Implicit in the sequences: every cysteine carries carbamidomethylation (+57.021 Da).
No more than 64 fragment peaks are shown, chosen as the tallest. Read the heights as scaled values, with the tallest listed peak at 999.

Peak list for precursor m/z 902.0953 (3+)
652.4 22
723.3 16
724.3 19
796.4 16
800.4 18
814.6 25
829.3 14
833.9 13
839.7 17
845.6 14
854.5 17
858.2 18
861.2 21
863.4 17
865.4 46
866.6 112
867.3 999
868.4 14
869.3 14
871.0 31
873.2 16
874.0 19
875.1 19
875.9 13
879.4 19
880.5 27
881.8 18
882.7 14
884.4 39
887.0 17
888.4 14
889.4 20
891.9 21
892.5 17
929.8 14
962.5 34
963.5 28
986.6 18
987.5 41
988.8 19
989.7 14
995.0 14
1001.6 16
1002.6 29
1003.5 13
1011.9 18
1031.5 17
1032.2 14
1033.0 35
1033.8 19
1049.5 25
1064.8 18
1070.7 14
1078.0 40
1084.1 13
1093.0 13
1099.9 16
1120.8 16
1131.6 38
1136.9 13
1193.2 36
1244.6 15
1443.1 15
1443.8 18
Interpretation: no peptide assigned
Measured neutral mass: 2703.264 Da

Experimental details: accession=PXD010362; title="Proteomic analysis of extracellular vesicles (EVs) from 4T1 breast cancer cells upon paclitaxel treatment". Organism: Mus musculus. Run on LTQ Orbitrap Elite. Fragments were measured at unit resolution, so match them within 0.5 m/z.